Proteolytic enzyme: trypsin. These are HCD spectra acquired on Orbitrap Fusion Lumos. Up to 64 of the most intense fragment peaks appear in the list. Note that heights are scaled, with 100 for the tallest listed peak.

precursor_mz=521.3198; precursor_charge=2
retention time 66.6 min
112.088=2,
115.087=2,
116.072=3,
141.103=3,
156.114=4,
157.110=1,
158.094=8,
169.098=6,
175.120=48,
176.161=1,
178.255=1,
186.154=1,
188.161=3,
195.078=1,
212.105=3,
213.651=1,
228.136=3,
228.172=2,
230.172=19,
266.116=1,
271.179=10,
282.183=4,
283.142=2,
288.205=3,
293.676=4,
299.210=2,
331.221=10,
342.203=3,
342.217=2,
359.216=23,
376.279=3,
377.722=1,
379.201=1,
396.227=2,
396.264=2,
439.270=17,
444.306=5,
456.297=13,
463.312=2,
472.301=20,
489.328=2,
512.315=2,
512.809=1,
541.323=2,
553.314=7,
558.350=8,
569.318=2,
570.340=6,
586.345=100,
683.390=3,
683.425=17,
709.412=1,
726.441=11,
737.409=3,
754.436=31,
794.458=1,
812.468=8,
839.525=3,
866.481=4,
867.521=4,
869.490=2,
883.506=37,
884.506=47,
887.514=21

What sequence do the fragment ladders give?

The 2+ precursor ion, m/z 521.3198, has neutral mass 1040.625 Da.

The y series is read from the C-terminus and starts from water plus a proton (19.018):
y1 175.120: +156.102 = R
y2 288.205: +113.085 = L/I
y4 456.297: +168.092 = perhaps A + P (order unknown)
y5 570.340: +114.043 = N
y6 683.425: +113.085 = L/I
Last y ion to MH+: 358.21 = E with the terminal +229.16

Take a proton (1.007) as the start and read the b series from the N-terminus:
b1 359.216: +358.209 = E with the terminal +229.16
b2 472.301: +113.085 = L/I
b3 586.345: +114.044 = N
b5 754.436: +168.091 = perhaps A + P (order unknown)
b6 867.521: +113.085 = L/I
From the last b ion to the whole peptide (MH+, less water): 156.10 = R

The steps fix [TMT6plex]-ELN[168.091]LR, where a mass stands for residues that they leave open. Any L could be I.

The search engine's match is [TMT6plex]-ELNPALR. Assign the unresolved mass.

The gap of 168.091 is PA, calculated 168.090.
Total: 1040.618 Da calculated, 1040.625 Da from the precursor.

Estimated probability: 99%
Ions assigned: {"112.09": "immonium R-NH3", "141.10": "internal-PA-CO", "157.11": "y(1)-H2O", "158.09": "y(1)-NH3", "169.10": "internal-PA", "175.12": "y(1)", "212.11": "internal-NP", "228.14": "internal-LN", "230.17": "cleaved tag", "271.18": "y(2)-NH3", "282.18": "internal-PAL", "283.14": "internal-NPA", "288.21": "y(2)", "331.22": "a(1)", "342.22": "y(6)++", "359.22": "b(1)", "396.23": "internal-LNPA", "439.27": "y(4)-NH3", "444.31": "a(2)", "456.30": "y(4)", "472.30": "b(2)", "512.32": "precursor-H2O++", "512.81": "precursor-NH3++", "553.31": "y(5)-NH3", "558.35": "a(3)", "569.32": "b(3)-NH3", "570.34": "y(5)", "586.35": "b(3)", "683.43": "y(6)", "726.44": "a(5)", "737.41": "b(5)-NH3", "754.44": "b(5)", "839.53": "a(6)", "867.52": "b(6)"}